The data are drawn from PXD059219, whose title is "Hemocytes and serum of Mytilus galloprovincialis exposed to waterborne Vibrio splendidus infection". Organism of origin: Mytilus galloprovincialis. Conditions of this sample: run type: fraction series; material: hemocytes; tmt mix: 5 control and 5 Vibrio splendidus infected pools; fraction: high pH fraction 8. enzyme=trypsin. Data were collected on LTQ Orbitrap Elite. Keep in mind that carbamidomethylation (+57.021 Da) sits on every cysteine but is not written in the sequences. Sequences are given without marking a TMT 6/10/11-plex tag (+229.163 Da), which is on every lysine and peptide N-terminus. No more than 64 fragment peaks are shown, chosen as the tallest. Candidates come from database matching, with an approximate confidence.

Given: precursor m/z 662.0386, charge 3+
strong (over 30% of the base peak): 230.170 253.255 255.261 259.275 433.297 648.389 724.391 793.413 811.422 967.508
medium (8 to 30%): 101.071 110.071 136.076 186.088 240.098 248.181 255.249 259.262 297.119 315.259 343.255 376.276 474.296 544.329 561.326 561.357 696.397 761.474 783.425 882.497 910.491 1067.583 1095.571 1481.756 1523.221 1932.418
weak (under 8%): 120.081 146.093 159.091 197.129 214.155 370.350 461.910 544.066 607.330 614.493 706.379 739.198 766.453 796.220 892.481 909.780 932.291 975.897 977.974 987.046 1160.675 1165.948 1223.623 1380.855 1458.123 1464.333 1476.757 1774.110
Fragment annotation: 101.071 is imm. Q, 136.076 is imm. Y, 186.088 is int GQ, 230.170 is whole tag, 315.259 is a1, 343.255 is b1, 376.276 is y1, 433.297 is y2, 474.296 is b2, 544.329 is y3-NH3, 561.326 is b3, 561.357 is y3, 648.389 is y4, 696.397 is a4, 706.379 is b4-H2O, 724.391 is b4, 761.474 is y5, 783.425 is a5, 793.413 is b5-H2O, 811.422 is b5, 882.497 is a6, 892.481 is b6-H2O, 910.491 is b6, 967.508 is b7, 1067.583 is a8, 1095.571 is b8, 1223.623 is b9
Assignment: IMSYSVGQQLSQGK
Confidence in the match: 99%
PTMs: only the fixed ones; Molecular formula: C81[13C]8H148N20[15N]2O26S; Error: +3.8 ppm; Explained intensity: 60%; Bond coverage: 13 of 13; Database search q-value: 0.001; Measured neutral mass: 1983.094 Da